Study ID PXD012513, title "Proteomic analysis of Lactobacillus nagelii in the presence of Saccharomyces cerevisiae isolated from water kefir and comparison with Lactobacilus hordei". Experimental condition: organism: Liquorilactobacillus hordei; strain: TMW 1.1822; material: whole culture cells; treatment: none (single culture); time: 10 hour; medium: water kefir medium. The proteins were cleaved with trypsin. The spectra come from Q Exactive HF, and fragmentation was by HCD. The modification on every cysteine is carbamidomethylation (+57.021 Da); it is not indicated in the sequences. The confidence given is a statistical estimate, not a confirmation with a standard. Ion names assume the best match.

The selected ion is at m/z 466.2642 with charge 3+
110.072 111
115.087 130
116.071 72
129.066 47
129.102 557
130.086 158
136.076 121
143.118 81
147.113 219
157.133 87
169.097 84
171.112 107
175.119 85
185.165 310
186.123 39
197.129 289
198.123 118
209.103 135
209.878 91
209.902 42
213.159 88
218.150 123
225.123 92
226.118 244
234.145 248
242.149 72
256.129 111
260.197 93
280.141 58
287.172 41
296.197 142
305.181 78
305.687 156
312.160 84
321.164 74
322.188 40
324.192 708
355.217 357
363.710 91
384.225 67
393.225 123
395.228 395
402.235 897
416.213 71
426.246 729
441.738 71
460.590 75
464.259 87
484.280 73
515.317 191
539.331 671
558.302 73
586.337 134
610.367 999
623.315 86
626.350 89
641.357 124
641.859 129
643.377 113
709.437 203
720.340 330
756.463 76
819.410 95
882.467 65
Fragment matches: 147.113: y1 +K; 234.145: y2 +S; 305.181: y3 +A; 402.235: y4 +P; 515.317: y5 +I; 643.377: y6 +Q; 322.188: y6^2+; 756.463: y7 +I; 586.337: y11^2+; 226.118: b2 +PQ; 321.164: b6^2+; 882.467: b8 +IQ; 441.738: b8^2+; 129.102: y1-H2O; 130.086: y1-NH3; 287.172: y3-H2O; 384.225: y4-H2O; 626.350: y6-NH3; 641.357: y12-H2O^2+; 641.859: y12-NH3^2+; 623.315: b6-H2O; 312.160: b6-H2O^2+; 198.123: a2; 460.590: prec-NH3^3+; 256.129: int. PAS; 416.213: int. TGKE; 484.280: int. EIQI
Best hit: PQTGKEIQIPASK
Assignment confidence: 0.99
Competing matches: none found
Chemical formula: C61H105N17O20
Precursor error: -1.0 ppm
Neutral mass: 1395.771 Da
Termini: one end was not made by the enzyme
Order not shown by the fragments: P1-Q2, T3-E6